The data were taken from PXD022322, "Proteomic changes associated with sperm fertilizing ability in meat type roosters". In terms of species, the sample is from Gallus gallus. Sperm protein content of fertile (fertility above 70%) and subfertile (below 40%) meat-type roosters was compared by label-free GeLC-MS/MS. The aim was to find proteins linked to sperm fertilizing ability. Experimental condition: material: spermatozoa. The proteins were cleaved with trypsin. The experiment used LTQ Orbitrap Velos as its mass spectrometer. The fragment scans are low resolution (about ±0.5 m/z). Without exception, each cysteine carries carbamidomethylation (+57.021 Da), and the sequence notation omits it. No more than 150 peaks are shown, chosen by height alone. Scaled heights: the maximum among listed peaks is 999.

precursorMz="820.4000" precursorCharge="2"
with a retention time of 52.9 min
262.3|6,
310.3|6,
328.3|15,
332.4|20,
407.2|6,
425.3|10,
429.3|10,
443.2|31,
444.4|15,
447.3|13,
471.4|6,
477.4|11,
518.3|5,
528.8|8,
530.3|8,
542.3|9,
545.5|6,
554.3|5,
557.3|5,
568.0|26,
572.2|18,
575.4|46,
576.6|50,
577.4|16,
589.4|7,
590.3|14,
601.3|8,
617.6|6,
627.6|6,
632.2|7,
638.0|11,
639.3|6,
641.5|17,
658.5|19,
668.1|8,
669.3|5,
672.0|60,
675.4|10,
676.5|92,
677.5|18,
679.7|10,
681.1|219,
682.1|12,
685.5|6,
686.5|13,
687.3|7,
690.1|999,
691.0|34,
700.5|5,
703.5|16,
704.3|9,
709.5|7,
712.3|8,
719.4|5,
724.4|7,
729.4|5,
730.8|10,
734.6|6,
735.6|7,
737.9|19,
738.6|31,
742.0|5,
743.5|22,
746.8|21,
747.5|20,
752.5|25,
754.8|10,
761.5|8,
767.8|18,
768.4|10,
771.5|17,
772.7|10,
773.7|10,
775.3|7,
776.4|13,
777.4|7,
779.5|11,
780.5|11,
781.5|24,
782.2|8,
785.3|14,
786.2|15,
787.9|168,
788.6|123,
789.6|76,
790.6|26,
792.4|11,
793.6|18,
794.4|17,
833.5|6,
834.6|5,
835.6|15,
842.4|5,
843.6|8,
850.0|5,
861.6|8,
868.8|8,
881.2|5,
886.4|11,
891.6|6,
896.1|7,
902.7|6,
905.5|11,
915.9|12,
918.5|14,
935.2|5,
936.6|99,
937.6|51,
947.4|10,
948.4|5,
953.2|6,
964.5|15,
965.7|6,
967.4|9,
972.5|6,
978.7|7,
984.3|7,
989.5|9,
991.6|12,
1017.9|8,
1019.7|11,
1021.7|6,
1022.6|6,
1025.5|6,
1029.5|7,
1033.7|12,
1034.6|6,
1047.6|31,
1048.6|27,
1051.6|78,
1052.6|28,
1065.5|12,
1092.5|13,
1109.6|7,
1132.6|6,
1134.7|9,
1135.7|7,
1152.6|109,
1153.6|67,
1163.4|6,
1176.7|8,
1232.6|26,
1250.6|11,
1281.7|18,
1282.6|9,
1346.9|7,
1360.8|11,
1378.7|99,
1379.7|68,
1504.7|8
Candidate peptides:
- FNPETDFLTGADGKK 0.99
Modifications: none
Calculated mass: 1638.7890 Da
Precursor error: -2.1 ppm
Intensity explained: 52%
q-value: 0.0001
Precursor neutral mass: 1638.785 Da
Order taken from the database: F1-N2, P3-E4, F7-L8, G10-D12, G13-K15
Assigned peaks: 332.4: y3, 568.0: y11-H2O++, 575.4: y6, 676.5: y7, 677.5: y7 isotope, 681.1: y13-H2O++, 690.1: y13++, 936.6: y9, 937.6: y9 isotope, 1047.6: b9-H2O, 1051.6: y10, 1052.6: y10 isotope, 1152.6: y11, 1153.6: y11 isotope, 1378.7: y13, 1379.7: y13 isotope